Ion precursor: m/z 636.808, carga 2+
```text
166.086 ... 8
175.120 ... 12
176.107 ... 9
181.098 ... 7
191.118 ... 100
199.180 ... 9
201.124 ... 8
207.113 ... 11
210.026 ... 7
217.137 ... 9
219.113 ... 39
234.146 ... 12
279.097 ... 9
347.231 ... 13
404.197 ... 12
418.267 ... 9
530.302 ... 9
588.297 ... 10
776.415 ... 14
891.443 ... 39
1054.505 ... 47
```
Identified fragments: a2 191.118, y9 1054.505, b2 219.113, y8 891.443, y7 776.415, y3 347.231, y2 234.146, int(YD) 279.097, y4 418.267, int(LS) 201.124
Proposed peptide: AFYDTEQALSK
Match confidence: firm, 99%
Mods: none
Elemental formula: C57H85N13O20
Theoretical neutral mass: 1271.6034 Da
Matched intensity: 74%
Bonds covered: 6 of 10
Residues the ladder does not order: A1-F2, T5-Q7, S10-K11

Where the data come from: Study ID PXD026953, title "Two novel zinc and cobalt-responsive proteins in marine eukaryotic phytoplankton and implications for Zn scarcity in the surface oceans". The sample: organism: Thalassiosira pseudonana; strain: CCMP1335; material: whole cells; treatment: cobalt added (no zinc); time: log phase; medium: EDTA-buffered trace metal seawater medium. The proteins had been digested by trypsin. These spectra were measured on Q Exactive.